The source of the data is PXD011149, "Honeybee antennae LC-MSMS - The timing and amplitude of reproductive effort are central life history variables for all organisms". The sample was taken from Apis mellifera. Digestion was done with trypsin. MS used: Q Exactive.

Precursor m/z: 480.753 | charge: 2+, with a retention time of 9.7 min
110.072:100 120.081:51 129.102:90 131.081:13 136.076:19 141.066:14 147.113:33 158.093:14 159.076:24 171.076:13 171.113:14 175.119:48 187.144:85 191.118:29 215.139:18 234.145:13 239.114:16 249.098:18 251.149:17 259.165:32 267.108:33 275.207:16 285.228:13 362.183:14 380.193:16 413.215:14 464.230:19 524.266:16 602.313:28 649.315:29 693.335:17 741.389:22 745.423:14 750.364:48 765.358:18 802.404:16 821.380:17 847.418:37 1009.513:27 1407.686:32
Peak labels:
y1 147.113
y2 234.145
y6 649.315
y7 750.364
y8 847.418
y1-H2O 129.102
Leading candidate: LPTSNDVSK - good, 90%
Elemental formula: C40H69N11O16
Calculated mass: 959.4924 Da
Matched intensity: 23%
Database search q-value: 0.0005
From protein: RANBP2-like and GRIP domain-containing protein 5/6 isoform X1 (LOC726272, A0A7M7LNT8)
Observed mass: 959.491 Da
Order not shown by the fragments: S4-V7